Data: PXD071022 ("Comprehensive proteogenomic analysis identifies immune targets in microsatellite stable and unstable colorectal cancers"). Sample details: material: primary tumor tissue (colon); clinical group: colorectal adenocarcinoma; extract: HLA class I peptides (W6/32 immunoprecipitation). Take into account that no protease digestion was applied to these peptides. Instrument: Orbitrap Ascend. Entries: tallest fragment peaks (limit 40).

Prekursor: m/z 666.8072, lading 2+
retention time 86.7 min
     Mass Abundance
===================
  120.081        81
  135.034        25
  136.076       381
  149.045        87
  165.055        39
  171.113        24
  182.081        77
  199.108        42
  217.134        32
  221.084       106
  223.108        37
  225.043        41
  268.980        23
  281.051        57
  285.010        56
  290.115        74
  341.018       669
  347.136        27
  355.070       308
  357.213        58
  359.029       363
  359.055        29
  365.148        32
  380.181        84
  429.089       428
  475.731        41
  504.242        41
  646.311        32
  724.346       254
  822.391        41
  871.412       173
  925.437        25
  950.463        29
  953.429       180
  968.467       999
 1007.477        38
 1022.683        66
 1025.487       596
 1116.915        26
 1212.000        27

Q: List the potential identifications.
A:
  GSYGPFGRMPTY, probability 99%

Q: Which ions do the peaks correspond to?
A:
m/z 120.081: F immonium
m/z 136.076: Y immonium
m/z 171.113: PT-28 internal
m/z 182.081: y1
m/z 199.108: PT internal
m/z 290.115: b3-18
m/z 347.136: b4-18
m/z 365.148: b4
m/z 380.181: y3
m/z 475.731: y8-18^2+
m/z 504.242: y9-18^2+
m/z 724.346: y6
m/z 822.391: b8
m/z 871.412: y7
m/z 925.437: a9
m/z 950.463: y8-18
m/z 953.429: b9
m/z 968.467: y8
m/z 1007.477: y9-18
m/z 1025.487: y9

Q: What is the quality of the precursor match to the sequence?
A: Calc. m/z 666.8057, error +2.2 ppm.